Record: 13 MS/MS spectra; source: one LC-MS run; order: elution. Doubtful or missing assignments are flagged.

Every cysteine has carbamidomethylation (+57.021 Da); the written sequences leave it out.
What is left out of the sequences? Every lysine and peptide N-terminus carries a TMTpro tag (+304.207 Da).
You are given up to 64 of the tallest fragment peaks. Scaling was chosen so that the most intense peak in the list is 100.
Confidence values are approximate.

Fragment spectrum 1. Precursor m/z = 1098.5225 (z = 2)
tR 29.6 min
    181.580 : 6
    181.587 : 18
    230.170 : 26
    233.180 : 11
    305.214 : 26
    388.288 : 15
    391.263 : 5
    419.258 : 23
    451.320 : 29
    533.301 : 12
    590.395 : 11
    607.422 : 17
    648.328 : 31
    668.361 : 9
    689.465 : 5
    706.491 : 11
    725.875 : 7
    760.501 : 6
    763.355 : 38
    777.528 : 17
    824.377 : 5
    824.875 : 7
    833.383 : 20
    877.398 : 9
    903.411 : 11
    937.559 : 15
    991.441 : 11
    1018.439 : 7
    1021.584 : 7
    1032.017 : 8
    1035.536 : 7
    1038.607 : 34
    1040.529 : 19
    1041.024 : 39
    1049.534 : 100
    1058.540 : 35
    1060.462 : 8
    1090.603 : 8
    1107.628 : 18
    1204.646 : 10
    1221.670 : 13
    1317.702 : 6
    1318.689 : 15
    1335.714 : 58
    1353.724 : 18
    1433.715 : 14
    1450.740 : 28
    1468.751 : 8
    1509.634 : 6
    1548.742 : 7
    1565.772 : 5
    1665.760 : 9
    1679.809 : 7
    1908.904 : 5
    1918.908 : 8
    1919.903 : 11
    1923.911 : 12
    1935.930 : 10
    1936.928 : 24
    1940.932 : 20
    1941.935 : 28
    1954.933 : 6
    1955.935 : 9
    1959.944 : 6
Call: NNDDNNS[Phospho]TCAVRK
Match confidence: 0.99
Modified residues: phosphorylation on S7; Chemical formula: C72[13C]14H145N24[15N]4O34PS; Bond coverage: 12 of 12; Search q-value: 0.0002; From protein: Regulator of chromosome condensation, putative (PF3D7_0418600, Q8I1Q1)
Peaks accounted for:
451.320: y1 +K
607.422: y2 +R
706.491: y3 +V
777.528: y4 +A
937.559: y5 +C
1038.607: y6 +T
419.258: b1 +N
533.301: b2 +N
648.328: b3 +D
763.355: b4 +D
877.398: b5 +N
991.441: b6 +N
590.395: y2-17
689.465: y3-17
760.501: y4-17
1021.584: y6-17
1107.628: y7-98
1221.670: y8-98
1335.714: y9-98
668.361: y9-98^2+
1450.740: y10-98
725.875: y10-98^2+
1565.772: y11-98
1679.809: y12-98
1060.462: b7-98
824.377: b12-98^2+
391.263: a1
1049.534: prec-98^2+
305.214: intact tag
824.875: b12-98^2+ isotope

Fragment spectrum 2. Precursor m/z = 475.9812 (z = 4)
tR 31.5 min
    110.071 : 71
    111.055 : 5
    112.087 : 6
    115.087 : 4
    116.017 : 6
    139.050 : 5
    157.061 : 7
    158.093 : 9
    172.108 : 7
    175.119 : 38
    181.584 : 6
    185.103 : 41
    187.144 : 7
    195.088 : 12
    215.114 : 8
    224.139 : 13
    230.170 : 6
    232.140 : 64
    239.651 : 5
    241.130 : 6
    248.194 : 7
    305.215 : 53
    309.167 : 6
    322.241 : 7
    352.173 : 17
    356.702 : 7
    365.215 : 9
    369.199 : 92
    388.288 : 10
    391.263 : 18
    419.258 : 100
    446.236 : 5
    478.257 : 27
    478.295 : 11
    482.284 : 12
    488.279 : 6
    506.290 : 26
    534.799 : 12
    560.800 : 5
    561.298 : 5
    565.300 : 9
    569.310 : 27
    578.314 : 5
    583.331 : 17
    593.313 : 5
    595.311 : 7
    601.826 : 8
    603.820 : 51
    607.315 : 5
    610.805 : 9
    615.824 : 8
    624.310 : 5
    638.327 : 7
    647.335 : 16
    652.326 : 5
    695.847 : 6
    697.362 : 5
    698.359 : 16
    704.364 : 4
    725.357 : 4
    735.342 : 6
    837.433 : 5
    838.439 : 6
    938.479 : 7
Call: NSCS[Phospho]LTRDTIHGR
Match confidence: 0.98
Modified residues: phosphorylation on S4; Chemical formula: C67[13C]7H127N24[15N]2O28PS; Bond coverage: 10 of 12; From protein: Uncharacterized protein (PF3D7_1332200, A0A5K1K8U2)
Peaks accounted for:
175.119: y1 +R
232.140: y2 +G
369.199: y3 +H
185.103: y3^2+
482.284: y4 +I
583.331: y5 +T
698.359: y6 +D
478.257: y8^2+ +TR
534.799: y9^2+ +L
419.258: b1 +N
506.290: b2 +S
158.093: y1-17
215.114: y2-17
352.173: y3-17
837.433: y7-17
938.479: y8-17
569.310: y10-98^2+
488.279: b2-18
735.342: b4-98
610.805: b8-98^2+
391.263: a1
478.295: a2
638.327: a3
195.088: HG internal
110.071: imm(H)
112.087: imm(R-17)
305.215: intact tag

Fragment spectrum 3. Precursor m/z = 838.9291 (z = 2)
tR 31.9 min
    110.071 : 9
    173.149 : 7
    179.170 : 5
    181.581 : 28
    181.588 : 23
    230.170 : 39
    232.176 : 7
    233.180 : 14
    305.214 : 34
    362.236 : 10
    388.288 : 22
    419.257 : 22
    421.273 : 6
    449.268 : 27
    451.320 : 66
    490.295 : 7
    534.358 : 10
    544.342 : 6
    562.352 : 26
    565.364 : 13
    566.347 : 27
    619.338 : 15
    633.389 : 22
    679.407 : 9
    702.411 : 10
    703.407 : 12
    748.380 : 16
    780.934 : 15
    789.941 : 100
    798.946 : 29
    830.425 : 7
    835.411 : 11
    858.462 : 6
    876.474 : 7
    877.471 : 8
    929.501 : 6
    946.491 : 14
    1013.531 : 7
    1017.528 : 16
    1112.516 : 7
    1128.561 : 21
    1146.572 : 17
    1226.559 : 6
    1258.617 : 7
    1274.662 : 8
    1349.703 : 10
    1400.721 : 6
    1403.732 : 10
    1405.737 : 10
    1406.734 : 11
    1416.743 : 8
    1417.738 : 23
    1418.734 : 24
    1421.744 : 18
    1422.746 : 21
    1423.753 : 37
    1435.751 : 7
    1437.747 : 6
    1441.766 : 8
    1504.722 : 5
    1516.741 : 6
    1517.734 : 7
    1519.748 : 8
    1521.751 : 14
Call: GSIAS[Phospho]SSHDK
Match confidence: 0.95
Modified residues: phosphorylation on S5; Chemical formula: C55[13C]14H116N15[15N]4O26P; Bond coverage: 8 of 9; From protein: CCAAT-box DNA binding protein subunit B (PF3D7_0618000, C6KT20)
Peaks accounted for:
451.320: y1 +K
566.347: y2 +D
703.407: y3 +H
877.471: y5 +SS
362.236: b1 +G
449.268: b2 +S
562.352: b3 +I
633.389: b4 +A
946.491: y6-98
1017.528: y7-98
544.342: b3-18
702.411: b5-98
876.474: b7-98
1013.531: b8-98
1128.561: b9-98
421.273: a2
534.358: a3
789.941: prec-98^2+
110.071: imm(H)
305.214: intact tag

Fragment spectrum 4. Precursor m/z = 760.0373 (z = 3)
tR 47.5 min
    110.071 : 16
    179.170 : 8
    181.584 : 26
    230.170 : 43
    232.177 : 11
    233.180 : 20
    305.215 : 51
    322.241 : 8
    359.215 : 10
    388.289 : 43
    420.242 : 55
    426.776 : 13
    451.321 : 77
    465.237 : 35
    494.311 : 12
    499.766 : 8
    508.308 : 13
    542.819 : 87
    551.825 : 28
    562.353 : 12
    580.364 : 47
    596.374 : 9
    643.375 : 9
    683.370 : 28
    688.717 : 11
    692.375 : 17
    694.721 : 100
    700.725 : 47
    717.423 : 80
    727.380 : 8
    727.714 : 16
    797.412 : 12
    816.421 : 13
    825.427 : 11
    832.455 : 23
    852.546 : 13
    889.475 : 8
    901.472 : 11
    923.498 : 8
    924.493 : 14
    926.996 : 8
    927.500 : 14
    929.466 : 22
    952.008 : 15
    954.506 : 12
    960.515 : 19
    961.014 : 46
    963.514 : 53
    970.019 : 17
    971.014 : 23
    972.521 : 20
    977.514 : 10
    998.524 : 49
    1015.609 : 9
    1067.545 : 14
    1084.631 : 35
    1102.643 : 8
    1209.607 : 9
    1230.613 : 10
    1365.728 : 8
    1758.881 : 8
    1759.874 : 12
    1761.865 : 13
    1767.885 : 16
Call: DKYS[Phospho]PS[Phospho]DHEK
Match confidence: 0.99
Modified residues: phosphorylation on S4 and phosphorylation on S6; Chemical formula: C75[13C]21H153N17[15N]6O35P2; Bond coverage: 7 of 9; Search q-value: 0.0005; From protein: Ubiquitin carboxyl-terminal hydrolase 1, putative (PF3D7_0104300, Q8I296)
Peaks accounted for:
451.321: y1 +K
580.364: y2 +E
717.423: y3 +H
359.215: y3^2+
832.455: y4 +D
420.242: b1 +D
852.546: b2 +K
426.776: b2^2+
1015.609: b3 +Y
508.308: b3^2+
562.353: y2-18
901.472: y5-98
998.524: y6-98
499.766: y6-98^2+
1084.631: b4-98
542.819: b4-98^2+
727.380: prec-98^3+
110.071: imm(H)
305.215: intact tag
727.714: prec-98^3+ isotope

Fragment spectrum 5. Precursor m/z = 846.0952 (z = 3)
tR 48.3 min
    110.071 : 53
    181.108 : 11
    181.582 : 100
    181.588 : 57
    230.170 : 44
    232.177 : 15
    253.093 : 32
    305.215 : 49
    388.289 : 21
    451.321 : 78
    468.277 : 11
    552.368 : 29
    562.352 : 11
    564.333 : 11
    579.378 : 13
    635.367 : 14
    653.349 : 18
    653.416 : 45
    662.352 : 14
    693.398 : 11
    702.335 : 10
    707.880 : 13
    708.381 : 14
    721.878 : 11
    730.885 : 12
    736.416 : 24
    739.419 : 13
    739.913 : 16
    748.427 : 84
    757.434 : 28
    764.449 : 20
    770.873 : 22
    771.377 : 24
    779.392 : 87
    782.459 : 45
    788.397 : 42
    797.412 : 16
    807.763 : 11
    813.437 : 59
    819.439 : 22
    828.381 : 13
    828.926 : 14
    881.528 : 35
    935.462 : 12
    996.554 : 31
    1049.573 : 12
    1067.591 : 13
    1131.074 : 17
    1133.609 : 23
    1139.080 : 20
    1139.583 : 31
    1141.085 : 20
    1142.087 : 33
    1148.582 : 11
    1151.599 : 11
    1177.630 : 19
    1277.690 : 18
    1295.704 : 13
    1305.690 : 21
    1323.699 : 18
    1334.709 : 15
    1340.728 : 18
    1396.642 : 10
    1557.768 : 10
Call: YRS[Phospho]ELNQQHDVETTK
Match confidence: 0.99
Modified residues: phosphorylation on S3; Chemical formula: C93[13C]14H173N26[15N]4O38P; Bond coverage: 8 of 14; From protein: 40S ribosomal protein S6 (PF3D7_1342000, Q8IDR9)
Peaks accounted for:
451.321: y1 +K
552.368: y2 +T
653.416: y3 +T
782.459: y4 +E
881.528: y5 +V
996.554: y6 +D
1133.609: y7 +H
468.277: b1 +Y
702.335: b8^2+
770.873: b9^2+ +H
828.381: b10^2+ +D
764.449: y4-18
693.398: b3-98
1049.573: b6-98
1177.630: b7-98
1305.690: b8-98
653.349: b8-98^2+
721.878: b9-98^2+
1557.768: b10-98
779.392: b10-98^2+
828.926: b11-98^2+
813.437: prec-98^3+
253.093: HD internal
110.071: imm(H)
305.215: intact tag
771.377: b9^2+ isotope

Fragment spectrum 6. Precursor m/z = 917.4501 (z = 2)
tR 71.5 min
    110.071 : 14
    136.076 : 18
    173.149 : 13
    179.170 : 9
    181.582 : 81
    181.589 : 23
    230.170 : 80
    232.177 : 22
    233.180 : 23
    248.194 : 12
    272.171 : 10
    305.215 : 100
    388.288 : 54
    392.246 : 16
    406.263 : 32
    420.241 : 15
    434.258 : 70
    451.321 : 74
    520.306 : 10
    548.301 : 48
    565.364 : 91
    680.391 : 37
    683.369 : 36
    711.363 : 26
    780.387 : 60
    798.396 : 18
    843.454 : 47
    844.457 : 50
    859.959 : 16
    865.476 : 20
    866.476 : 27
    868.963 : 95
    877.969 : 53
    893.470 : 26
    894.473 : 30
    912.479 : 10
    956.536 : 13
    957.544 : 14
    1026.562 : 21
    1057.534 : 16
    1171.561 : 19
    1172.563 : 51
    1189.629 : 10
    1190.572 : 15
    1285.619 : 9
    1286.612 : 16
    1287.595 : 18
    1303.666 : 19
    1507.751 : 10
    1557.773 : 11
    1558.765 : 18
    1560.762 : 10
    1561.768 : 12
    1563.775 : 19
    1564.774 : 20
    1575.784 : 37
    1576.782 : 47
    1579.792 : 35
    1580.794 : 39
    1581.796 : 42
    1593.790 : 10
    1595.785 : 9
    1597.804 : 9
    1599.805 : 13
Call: ENYS[Phospho]IYDNK
Match confidence: 0.99
Modified residues: phosphorylation on S4; Chemical formula: C66[13C]14H123N14[15N]4O28P; Bond coverage: 8 of 8; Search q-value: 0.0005; From protein: Protein CINCH (PF3D7_0407800, Q9U0K8)
Peaks accounted for:
451.321: y1 +K
565.364: y2 +N
680.391: y3 +D
843.454: y4 +Y
956.536: y5 +I
1286.612: y7 +YS[Phospho]
434.258: b1 +E
548.301: b2 +N
711.363: b3 +Y
780.387: b4-98
893.470: b5-98
1171.561: b7-98
406.263: a1
520.306: a2
683.369: a3
136.076: imm(Y)
305.215: intact tag
844.457: y4 isotope
957.544: y5 isotope

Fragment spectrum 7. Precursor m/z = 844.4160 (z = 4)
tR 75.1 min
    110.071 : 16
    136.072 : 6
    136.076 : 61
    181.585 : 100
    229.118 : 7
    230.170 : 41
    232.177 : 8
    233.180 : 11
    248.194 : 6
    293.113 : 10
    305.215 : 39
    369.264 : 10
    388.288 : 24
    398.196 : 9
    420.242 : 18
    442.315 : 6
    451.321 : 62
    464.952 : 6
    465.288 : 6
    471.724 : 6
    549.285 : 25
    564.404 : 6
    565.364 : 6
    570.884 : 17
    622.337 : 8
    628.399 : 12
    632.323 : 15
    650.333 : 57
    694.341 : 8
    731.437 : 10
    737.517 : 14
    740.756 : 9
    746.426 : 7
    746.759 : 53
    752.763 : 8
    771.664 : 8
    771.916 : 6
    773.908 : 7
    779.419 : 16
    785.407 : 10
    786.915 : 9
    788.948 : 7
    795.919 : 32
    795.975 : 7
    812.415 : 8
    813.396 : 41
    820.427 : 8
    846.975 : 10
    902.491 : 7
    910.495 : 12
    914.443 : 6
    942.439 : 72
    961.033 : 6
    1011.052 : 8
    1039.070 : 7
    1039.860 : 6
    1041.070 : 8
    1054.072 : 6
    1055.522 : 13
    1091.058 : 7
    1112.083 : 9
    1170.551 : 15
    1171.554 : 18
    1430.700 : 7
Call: DETYEIDSTVENDS[Phospho]HDGSLKK
Match confidence: 0.98
Modified residues: phosphorylation on S14; Chemical formula: C122[13C]21H228N29[15N]6O55P; Bond coverage: 12 of 20; From protein: Pre-mRNA-processing-splicing factor 8, putative (PF3D7_0405400, Q8I1X5)
Peaks accounted for:
451.321: y1 +K
442.315: y2^2+ +K
570.884: y5^2+ +GSL
628.399: y6^2+ +D
464.952: y7^3+ +H
420.242: b1 +D
549.285: b2 +E
650.333: b3 +T
813.396: b4 +Y
942.439: b5 +E
1055.522: b6 +I
1170.551: b7 +D
731.437: y8-98^2+
771.916: y8-17^2+
788.948: y9-98^2+
910.495: y11-98^2+
1054.072: y14-98^2+
632.323: b3-18
622.337: a3
785.407: a4
914.443: a5
229.118: ID internal
293.113: YE internal
110.071: imm(H)
136.076: imm(Y)
305.215: intact tag
465.288: y7^3+ isotope
1171.554: b7 isotope

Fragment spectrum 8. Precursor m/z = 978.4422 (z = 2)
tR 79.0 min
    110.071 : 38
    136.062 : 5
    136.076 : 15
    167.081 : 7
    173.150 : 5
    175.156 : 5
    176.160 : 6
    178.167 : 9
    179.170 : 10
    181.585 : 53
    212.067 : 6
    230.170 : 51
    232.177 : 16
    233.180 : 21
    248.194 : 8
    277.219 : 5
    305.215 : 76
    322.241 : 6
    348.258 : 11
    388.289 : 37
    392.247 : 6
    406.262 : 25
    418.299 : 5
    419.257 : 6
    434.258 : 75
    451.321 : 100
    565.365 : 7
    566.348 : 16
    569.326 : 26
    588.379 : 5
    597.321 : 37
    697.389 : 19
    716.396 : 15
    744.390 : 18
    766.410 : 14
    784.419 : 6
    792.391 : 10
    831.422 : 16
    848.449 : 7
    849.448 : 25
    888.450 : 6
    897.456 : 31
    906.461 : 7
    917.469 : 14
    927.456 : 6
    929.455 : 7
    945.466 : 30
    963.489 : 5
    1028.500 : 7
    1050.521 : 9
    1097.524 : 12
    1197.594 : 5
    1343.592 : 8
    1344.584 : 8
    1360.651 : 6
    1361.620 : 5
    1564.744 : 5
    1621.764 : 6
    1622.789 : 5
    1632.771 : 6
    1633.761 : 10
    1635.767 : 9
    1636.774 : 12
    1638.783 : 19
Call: EYFSNM[Oxidation]S[Phospho]MDK
Match confidence: 0.99
Modified residues: oxidation on M6 and phosphorylation on S7; Chemical formula: C69[13C]14H129N14[15N]4O29PS2; Bond coverage: 8 of 9; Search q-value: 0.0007; From protein: HECT-type E3 ubiquitin transferase (PF3D7_0826100, Q8IB94)
Peaks accounted for:
451.321: y1 +K
566.348: y2 +D
697.389: y3 +M
434.258: b1 +E
597.321: b2 +Y
744.390: b3 +F
831.422: b4 +S
945.466: b5 +N
766.410: y4-98
927.456: b5-18
1028.500: b6-64
406.262: a1
569.326: a2
716.396: a3
917.469: a5
929.455: prec-98^2+
136.076: imm(Y)
305.215: intact tag

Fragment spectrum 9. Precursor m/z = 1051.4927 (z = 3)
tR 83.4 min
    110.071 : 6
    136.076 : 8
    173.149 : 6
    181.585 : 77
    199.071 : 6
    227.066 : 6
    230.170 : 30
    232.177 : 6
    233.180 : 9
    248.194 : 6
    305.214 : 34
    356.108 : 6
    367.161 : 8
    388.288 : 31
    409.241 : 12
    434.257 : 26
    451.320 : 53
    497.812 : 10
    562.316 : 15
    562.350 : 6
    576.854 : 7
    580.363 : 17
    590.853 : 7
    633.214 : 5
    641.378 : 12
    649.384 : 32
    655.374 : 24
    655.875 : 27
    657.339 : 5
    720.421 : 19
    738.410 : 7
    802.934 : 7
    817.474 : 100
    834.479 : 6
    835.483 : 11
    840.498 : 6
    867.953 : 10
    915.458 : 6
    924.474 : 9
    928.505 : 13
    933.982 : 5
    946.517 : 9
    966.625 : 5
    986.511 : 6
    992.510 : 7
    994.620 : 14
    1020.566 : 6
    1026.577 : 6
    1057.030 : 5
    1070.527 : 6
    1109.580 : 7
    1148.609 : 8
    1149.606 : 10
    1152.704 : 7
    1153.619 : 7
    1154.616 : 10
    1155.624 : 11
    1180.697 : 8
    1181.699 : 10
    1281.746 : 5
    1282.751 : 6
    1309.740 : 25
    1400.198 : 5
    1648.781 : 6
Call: EQKWEPS[Phospho]EENYEPAS[Phospho]EK
Match confidence: 0.99
Modified residues: phosphorylation on S7 and phosphorylation on S15; Chemical formula: C114[13C]21H207N25[15N]6O50P2; Bond coverage: 8 of 16; From protein: Uncharacterized protein (PF3D7_0410900, Q9U0H9)
Peaks accounted for:
451.320: y1 +K
580.363: y2 +E
915.458: y5 +PAS[Phospho]
434.257: b1 +E
562.316: b2 +Q
994.620: b3 +K
497.812: b3^2+
1180.697: b4 +W
590.853: b4^2+
1309.740: b5 +E
655.374: b5^2+
562.350: y2-18
649.384: y3-98
720.421: y4-98
817.474: y5-98
409.241: y5-98^2+
946.517: y6-98
1109.580: y7-98
738.410: b7-98^2+
802.934: b8-98^2+
924.474: b10-98^2+
1070.527: b12-98^2+
966.625: a3
1152.704: a4
1281.746: a5
136.076: imm(Y)
305.214: intact tag
655.875: b5^2+ isotope
1181.699: b4 isotope
1282.751: a5 isotope

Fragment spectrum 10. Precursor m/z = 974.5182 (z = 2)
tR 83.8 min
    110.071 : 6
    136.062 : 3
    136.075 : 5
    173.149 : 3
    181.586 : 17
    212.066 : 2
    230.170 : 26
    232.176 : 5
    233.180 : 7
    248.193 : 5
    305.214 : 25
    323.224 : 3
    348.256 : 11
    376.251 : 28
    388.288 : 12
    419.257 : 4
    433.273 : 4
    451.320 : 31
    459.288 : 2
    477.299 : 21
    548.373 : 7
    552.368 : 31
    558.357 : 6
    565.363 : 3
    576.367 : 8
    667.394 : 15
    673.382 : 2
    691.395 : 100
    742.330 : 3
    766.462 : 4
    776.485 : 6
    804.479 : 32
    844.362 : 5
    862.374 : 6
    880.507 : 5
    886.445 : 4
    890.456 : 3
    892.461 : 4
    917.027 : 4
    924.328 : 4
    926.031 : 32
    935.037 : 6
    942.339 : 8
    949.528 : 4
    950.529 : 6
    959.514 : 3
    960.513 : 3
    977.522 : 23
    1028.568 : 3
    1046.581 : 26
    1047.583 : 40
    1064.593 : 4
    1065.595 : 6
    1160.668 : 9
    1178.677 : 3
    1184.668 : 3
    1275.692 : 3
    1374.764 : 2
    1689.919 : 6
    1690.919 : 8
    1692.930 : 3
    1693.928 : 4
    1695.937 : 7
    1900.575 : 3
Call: ATVDIPS[Phospho]NVDTK
Match confidence: 0.99
Modified residues: phosphorylation on S7; Chemical formula: C69[13C]14H141N16[15N]4O30P; Bond coverage: 10 of 11; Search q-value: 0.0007; From protein: Transcriptional coactivator ADA2 (PF3D7_1014600, Q8IJP9)
Peaks accounted for:
451.320: y1 +K
552.368: y2 +T
667.394: y3 +D
766.462: y4 +V
880.507: y5 +N
376.251: b1 +A
477.299: b2 +T
576.367: b3 +V
691.395: b4 +D
804.479: b5 +I
949.528: y6-98
1046.581: y7-98
459.288: b2-18
558.357: b3-18
673.382: b4-18
348.256: a1
548.373: a3
776.485: a5
305.214: intact tag

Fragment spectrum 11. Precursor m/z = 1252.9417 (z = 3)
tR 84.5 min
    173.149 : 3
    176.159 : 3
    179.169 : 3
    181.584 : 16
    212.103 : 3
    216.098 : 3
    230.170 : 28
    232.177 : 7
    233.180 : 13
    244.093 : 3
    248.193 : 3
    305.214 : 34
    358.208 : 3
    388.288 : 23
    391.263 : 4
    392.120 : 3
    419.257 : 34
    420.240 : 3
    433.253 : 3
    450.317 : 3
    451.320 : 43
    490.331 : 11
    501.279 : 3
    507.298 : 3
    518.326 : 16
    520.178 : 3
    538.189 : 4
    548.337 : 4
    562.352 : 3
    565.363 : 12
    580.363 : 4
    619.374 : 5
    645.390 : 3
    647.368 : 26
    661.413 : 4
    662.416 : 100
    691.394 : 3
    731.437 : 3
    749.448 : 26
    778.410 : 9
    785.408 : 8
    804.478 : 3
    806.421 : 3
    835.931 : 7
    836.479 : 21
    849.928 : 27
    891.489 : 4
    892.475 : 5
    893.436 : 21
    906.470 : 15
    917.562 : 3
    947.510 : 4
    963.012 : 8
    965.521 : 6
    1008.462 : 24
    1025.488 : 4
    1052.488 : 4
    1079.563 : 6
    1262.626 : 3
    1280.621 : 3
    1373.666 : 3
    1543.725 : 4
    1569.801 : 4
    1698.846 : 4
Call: NVEMDDKEELITNEQS[Phospho]NNESSPNK
Match confidence: 0.75
Close rivals: NVEMDDKEELIT[Phospho]NEQSNNESSPNK (0.25)
Localization is not certain.
From protein: NYN domain-containing protein, putative (PF3D7_0406500, C0H491)
Peaks accounted for (first sequence):
451.320: y1 +K
565.363: y2 +N
662.416: y3 +P
749.448: y4 +S
836.479: y5 +S
965.521: y6 +E
1079.563: y7 +N
419.257: b1 +N
518.326: b2 +V
647.368: b3 +E
778.410: b4 +M
893.436: b5 +D
1008.462: b6 +D
1569.801: b8 +KE
785.408: b8^2+
1698.846: b9 +E
849.928: b9^2+
906.470: b10^2+ +L
963.012: b11^2+ +I
548.337: y2-17
645.390: y3-17
731.437: y4-18
947.510: y6-18
1262.626: y9-98
391.263: a1
490.331: a2
619.374: a3
212.103: PN internal
216.098: TN internal
244.093: NE internal
562.352: KE internal
691.394: KEE internal
804.478: KEEL internal
806.421: DKEE internal
305.214: intact tag

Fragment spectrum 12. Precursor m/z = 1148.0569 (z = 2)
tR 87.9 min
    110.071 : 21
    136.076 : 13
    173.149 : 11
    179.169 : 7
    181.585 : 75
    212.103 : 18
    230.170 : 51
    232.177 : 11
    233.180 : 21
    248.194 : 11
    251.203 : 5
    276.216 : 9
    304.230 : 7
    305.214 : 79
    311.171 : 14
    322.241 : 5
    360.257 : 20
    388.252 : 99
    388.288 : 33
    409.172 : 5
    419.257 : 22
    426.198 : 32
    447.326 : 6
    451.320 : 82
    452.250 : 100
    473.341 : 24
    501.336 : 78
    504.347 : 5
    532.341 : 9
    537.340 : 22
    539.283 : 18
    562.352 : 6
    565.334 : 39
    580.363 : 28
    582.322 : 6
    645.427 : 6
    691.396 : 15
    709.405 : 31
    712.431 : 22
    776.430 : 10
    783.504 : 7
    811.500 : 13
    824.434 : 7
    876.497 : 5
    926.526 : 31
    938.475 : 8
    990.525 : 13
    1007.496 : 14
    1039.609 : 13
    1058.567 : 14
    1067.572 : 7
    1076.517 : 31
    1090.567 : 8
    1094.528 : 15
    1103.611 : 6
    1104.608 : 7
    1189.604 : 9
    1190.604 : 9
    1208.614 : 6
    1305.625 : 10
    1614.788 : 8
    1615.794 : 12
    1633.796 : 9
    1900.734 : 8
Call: M[Oxidation]LPNVDISS[Phospho]NDEEK
Match confidence: 0.90
Close rivals: M[Oxidation]LPNVDIS[Phospho]SNDEEK (0.10)
Localization is not certain.
Modified residues: oxidation on M1 and phosphorylation on S9; Chemical formula: C81[13C]14H158N19[15N]4O37PS; Bond coverage: 10 of 13; From protein: AP2 domain transcription factor AP2-O, putative (PF3D7_1143100, Q8IHT5)
Peaks accounted for (first sequence):
451.320: y1 +K
580.363: y2 +E
709.405: y3 +E
824.434: y4 +D
938.475: y5 +N
452.250: b1 +M[Oxidation]
565.334: b2 +L
776.430: b4 +PN
990.525: b6 +VD
1103.611: b7 +I
562.352: y2-18
691.396: y3-18
1007.496: y6-98
1094.528: y7-98
501.336: b2-64
712.431: b4-64
811.500: b5-64
926.526: b6-64
1039.609: b7-64
537.340: a2
311.171: PNV internal
426.198: PNVD internal
539.283: PNVDI internal
305.214: intact tag
1104.608: b7 isotope

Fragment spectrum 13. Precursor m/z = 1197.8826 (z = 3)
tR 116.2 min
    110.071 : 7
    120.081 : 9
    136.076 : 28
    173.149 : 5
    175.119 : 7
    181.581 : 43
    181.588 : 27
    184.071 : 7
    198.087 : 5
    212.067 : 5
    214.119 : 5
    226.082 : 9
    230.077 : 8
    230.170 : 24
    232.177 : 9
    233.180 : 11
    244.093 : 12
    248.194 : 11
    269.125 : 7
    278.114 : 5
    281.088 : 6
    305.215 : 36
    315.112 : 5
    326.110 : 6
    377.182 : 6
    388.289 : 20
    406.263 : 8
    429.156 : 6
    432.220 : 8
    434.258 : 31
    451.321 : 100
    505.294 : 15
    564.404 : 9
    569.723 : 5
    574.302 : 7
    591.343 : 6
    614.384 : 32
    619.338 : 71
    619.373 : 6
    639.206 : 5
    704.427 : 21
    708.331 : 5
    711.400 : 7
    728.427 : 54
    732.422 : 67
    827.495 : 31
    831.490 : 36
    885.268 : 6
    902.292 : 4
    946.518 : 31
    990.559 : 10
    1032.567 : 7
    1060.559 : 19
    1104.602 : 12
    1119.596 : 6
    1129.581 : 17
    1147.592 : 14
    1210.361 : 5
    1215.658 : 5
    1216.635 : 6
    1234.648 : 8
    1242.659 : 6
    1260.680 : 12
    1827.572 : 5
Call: EANIVDNSIMS[Phospho]NNENDDVENYVNYK
Match confidence: 0.99
Modified residues: phosphorylation on S11; Chemical formula: C136[13C]14H234N35[15N]4O58PS; Bond coverage: 15 of 24; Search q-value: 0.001; From protein: Myosin F, putative (PF3D7_1329100, Q8IE50)
Peaks accounted for:
451.321: y1 +K
614.384: y2 +Y
728.427: y3 +N
827.495: y4 +V
990.559: y5 +Y
1104.602: y6 +N
434.258: b1 +E
505.294: b2 +A
619.338: b3 +N
732.422: b4 +I
831.490: b5 +V
946.518: b6 +D
1060.559: b7 +N
1147.592: b8 +S
1260.680: b9 +I
711.400: y3-17
1129.581: b8-18
1242.659: b9-18
406.263: a1
591.343: a3
704.427: a4
1032.567: a7
1119.596: a8
214.119: VN internal
226.082: NE-18 internal
230.077: DN internal
244.093: NE internal
278.114: NY internal
377.182: NYV internal
136.076: imm(Y)
305.215: intact tag

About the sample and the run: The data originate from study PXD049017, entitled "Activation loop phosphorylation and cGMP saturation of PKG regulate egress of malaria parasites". The sample was sourced from Plasmodium falciparum 3D7. Saponin-lysed schizonts, urea extraction, LysC/trypsin digestion, TMTpro 18-plex labelling, SMOAC (TiO2 and Fe-NTA) phosphopeptide enrichment, high-pH reversed-phase fractionation; nanoLC on 50 cm EASY-Spray column, Orbitrap DDA with HCD MS2 and SPS MS3. Sample details: strain: 3D7; material: schizonts; treatment: compound 2 for 2 h then washout for 15 min; extract: phosphopeptides (SMOAC TiO2 and Fe-NTA), high pH reversed-phase fraction; tmt mix: PKG-GFP control, pkg T695A and pkg T695E lines (rapamycin treated), 3 biological x 2 technical replicates; fraction: 4. The digest was prepared with trypsin. The instrument was Orbitrap Eclipse, and the fragmentation method was HCD.